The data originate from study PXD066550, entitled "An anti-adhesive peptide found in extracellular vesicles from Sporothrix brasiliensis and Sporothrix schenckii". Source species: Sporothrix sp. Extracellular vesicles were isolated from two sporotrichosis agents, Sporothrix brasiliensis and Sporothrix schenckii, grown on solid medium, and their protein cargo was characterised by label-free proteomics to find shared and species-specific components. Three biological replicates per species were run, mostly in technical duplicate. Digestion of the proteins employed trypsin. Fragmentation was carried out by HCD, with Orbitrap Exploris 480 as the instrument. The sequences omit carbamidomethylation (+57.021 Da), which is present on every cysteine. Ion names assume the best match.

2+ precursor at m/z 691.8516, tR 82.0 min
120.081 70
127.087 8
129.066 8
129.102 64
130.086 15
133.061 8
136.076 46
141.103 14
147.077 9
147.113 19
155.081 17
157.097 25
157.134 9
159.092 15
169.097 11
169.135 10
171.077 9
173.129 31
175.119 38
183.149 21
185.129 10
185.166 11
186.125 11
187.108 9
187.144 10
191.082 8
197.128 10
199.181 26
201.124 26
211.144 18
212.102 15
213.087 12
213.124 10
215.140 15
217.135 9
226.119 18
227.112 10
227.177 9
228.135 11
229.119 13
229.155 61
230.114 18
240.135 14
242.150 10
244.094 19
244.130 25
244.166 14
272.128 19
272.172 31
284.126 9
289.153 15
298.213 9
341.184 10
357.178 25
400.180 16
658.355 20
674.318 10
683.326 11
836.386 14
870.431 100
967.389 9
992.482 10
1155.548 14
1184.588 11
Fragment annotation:
a1 129.102
b1 157.097
y1 175.119
a2 244.130
b2 272.128
y2 272.172
int. GEP 284.126
int. DQI 357.178
b3 400.180
y6 658.355
prec-NH3^2 683.326
y8 870.431
Ranked matches:
#1 (carb)-LDQIPDLSGEPR [probable]
Molecular formula: C58H95N17O22 | Error: +3.5 ppm | Explained intensity: 32% | Backbone bonds with an ion: 7 of 11 | Protein: t-SNARE VTI1 (vti1, A0ABP0E1A7) | Location: 32-43 | Stretches of unproven order: P5-D6, L7-E10